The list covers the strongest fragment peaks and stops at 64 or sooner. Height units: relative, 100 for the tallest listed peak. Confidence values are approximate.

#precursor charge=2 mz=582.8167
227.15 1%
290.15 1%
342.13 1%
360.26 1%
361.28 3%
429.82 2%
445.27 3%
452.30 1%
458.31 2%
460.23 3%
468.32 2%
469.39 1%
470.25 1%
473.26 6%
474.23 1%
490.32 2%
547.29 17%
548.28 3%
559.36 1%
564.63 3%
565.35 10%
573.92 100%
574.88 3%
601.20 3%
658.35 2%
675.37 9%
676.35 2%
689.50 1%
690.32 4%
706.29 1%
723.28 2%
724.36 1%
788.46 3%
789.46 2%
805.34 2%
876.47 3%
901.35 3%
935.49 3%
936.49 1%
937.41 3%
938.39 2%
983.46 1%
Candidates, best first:
1. QTFLQGETIK: 0.99
Mass error: +0.2 ppm
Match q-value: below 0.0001
Observed mass: 1163.619 Da
Order not fixed by the main ion series: Q1-T2, L4-Q5, G6-E7, T8-K10
Labelled peaks:
y3	361.28
y5	547.29
y7	788.46
y8	935.49
y8^2	468.32
y6 or b6	675.37
prec-H2O^2	573.92
y5 M+1	548.28
y8 M+1	936.49

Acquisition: The analysed material came from Magallana gigas. Sample conditions: material: gill mitochondria; extract: phosphoprotein-enriched mitochondrial proteins. Digestion was done with trypsin. Fragment masses are of low resolution, good to about 0.5 m/z.